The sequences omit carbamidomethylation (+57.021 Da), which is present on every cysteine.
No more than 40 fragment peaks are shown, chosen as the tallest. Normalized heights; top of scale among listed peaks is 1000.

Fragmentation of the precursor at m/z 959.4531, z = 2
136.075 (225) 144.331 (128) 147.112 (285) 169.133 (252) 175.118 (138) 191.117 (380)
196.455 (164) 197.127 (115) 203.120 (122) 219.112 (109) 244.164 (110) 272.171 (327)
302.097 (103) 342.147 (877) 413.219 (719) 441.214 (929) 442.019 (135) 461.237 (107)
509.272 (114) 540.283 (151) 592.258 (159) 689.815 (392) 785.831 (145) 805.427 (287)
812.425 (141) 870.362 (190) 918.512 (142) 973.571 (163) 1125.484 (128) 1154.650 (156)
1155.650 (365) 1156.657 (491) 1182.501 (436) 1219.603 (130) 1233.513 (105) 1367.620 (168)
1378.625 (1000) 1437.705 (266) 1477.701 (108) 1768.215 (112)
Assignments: 147.112 = y1, 509.272 = y4, 1125.484 = y9, 1182.501 = y10, 1378.625 = y12, 689.815 = y12++, 1477.701 = y13, 342.147 = b3, 441.214 = b4, 540.283 = b5, 413.219 = a4, 169.133 = int(VP-CO), 197.127 = int(VP), 136.075 = Y immonium
ID: [Gln->pyro-Glu]-QVMVVPVGPTCEEYAQK
Confidence in the match: 90%
Close rivals: none
Modified residues: cyclisation to pyroglutamate on the N-terminus
Calculated mass: 1916.9012 Da
Share of listed intensity explained: 54%
Bonds covered: 7 of 16
Order taken from the database: Q1-M3, P6-V7, P9-E13, Y14-Q16

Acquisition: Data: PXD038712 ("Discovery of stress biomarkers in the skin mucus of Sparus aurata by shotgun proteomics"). The sample was taken from Sparus aurata. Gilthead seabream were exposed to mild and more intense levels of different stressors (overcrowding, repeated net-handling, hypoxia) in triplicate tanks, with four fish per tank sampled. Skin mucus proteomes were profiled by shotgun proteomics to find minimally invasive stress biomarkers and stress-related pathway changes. Skin mucus diluted, solubilised with DTT/EDTA buffer, cleaned up with a 2D clean-up kit, SP3 preparation, trypsin/LysC digestion; nanoLC C18 (50 cm) on Q Exactive, positive DDA top-10 HCD. Protease for the digest: trypsin. Measurements were performed with Q Exactive as the instrument.